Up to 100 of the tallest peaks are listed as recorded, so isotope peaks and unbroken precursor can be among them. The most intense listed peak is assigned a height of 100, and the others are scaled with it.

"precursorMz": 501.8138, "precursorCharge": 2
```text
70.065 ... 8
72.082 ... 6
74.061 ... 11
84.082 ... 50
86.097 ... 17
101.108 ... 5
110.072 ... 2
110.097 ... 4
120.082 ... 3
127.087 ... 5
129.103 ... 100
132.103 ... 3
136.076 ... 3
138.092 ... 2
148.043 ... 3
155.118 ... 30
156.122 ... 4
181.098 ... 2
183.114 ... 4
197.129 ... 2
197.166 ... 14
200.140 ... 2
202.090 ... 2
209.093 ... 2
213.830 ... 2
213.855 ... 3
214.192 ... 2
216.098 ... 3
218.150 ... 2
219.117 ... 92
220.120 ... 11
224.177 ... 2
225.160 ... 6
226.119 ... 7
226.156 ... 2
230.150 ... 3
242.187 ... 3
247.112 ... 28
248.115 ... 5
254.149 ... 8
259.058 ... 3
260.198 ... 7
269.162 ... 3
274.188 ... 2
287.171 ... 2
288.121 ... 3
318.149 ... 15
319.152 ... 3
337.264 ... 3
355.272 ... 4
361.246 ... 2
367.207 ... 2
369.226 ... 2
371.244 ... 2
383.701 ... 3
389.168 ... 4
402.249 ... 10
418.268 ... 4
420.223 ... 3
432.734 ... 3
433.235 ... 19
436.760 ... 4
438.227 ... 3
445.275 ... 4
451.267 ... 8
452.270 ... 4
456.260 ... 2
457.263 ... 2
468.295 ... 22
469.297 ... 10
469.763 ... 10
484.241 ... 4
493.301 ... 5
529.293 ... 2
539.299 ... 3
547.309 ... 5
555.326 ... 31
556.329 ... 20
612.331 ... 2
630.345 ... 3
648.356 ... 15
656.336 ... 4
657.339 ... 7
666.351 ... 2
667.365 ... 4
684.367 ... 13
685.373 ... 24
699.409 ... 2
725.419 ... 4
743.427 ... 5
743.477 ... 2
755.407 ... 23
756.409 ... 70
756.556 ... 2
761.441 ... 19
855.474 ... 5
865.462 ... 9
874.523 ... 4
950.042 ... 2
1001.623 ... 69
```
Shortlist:
* KIITEGTKL [very likely]
Mods: none
Chemical formula: C45H83N11O14
Theoretical neutral mass: 1001.6121 Da
Mass error: +0.9 ppm
Intensity explained: 18%
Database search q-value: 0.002
Fragment assignments: y1 (132.103); y2 (260.198); y3 (361.246); y4 (418.268); y5 (547.309); y6 (648.356); y7 (761.441); y8 (874.523); b2 (242.187); b3 (355.272); b7 (743.427); y5-H2O (529.293); y6-H2O (630.345); b2-H2O (224.177); b2-NH3 (225.160); b3-H2O (337.264); b7-H2O (725.419); a1 (101.108); a2 (214.192); parent-NH3++ (493.301); immonium T (74.061); immonium K-NH3 (84.082); immonium L/I (86.097)

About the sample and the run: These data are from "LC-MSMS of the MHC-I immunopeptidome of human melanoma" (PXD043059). The biological material was derived from Homo sapiens. Sample conditions: extract: MHC class I immunoprecipitated peptides. No protease was used to prepare these peptides. MS used: orbitrap.